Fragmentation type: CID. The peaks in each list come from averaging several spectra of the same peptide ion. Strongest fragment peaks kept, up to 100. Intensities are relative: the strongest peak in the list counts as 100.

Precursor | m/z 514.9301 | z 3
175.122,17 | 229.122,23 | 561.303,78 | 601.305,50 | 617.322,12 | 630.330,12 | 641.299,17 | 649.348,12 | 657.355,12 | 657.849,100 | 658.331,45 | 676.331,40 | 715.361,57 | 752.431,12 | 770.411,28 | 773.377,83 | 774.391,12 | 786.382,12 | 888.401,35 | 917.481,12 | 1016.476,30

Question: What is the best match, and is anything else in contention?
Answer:
1) LDLGKQDPDDALSR - 99%

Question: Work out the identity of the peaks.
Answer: y1 at 175.122; y5 at 561.303; y6 at 676.331; y7 at 773.377; y8 at 888.401; y9 at 1016.476; y11 2+ at 601.305; y12 2+ at 657.849; y13 2+ at 715.361; b2 at 229.122; b7 at 770.411; y6-H2O at 658.331; y12-NH3 2+ at 649.348; y7 iso1 at 774.391

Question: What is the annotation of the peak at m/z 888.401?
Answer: The ion y8 gives the peak at m/z 888.401; it corresponds to the last 8 residues (DPDDALSR), charge 1+.

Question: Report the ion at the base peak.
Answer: Ion: y12 2+. m/z: 657.849. Corresponds to the last 12 residues (LGKQDPDDALSR), charge 2+.